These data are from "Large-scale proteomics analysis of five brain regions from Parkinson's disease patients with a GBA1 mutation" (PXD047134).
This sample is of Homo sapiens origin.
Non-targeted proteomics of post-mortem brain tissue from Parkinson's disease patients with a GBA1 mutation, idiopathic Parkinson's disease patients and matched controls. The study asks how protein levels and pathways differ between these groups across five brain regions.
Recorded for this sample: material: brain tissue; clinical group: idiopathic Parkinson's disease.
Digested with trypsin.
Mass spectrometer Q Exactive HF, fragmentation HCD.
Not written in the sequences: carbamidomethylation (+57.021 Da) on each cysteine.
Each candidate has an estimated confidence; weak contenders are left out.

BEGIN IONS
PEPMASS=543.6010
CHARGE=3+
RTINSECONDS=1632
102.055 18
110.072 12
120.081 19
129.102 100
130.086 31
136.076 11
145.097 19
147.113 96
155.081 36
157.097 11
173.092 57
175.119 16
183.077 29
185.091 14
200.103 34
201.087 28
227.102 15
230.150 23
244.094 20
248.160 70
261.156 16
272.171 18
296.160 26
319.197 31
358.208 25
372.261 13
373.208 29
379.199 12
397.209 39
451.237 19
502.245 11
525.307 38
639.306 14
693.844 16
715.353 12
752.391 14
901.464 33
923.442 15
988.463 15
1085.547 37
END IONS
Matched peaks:
102.06 immonium E
110.07 immonium H
129.10 y1-18
130.09 y1-17
147.11 y1
183.08 b2-17
200.10 b2
373.21 y3
502.25 y4
639.31 y5
715.35 y13(2+)
752.39 y6
Peptide call: AQGSTSSTR(+0.98)LHEPEK [weak]
Observed mass: 1627.781 Da